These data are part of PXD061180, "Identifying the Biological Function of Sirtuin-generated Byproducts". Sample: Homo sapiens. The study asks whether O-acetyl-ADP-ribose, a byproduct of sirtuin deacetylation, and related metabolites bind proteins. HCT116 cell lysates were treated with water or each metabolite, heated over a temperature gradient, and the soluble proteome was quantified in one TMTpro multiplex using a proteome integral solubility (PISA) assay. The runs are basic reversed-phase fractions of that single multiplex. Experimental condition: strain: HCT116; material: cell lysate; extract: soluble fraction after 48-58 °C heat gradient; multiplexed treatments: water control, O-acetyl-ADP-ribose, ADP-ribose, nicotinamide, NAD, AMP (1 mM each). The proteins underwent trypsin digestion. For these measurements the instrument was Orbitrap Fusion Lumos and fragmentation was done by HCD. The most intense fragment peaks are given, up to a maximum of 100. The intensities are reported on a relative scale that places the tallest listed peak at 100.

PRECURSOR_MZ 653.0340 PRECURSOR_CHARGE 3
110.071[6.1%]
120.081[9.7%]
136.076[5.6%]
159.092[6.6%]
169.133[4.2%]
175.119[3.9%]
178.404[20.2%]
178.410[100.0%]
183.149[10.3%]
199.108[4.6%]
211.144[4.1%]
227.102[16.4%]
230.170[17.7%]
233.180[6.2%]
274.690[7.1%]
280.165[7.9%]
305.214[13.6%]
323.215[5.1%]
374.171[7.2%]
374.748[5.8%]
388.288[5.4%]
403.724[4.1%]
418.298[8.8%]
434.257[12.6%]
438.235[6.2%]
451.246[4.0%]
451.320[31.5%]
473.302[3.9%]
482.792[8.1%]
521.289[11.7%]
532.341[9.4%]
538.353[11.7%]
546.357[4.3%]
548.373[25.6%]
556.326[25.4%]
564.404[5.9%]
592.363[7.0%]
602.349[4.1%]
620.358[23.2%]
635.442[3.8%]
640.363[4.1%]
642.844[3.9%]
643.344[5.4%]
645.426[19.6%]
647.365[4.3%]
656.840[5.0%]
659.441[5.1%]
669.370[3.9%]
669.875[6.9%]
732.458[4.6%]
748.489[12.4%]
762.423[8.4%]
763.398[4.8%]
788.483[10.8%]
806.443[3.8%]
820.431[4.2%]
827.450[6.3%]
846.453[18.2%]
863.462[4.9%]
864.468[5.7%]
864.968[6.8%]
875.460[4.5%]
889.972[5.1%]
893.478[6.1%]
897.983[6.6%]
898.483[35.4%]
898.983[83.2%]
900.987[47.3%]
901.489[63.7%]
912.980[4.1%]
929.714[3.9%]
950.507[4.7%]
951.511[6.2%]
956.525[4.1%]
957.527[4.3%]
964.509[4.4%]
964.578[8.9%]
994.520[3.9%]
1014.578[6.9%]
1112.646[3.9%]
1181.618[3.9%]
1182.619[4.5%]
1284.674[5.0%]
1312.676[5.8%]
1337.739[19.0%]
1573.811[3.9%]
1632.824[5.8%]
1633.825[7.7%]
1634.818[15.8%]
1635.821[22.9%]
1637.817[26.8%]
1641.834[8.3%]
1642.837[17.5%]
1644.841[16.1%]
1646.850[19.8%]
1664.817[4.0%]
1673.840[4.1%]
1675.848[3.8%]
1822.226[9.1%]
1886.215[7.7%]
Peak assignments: none made
First choice: no peptide assigned
Precursor neutral mass: 1956.080 Da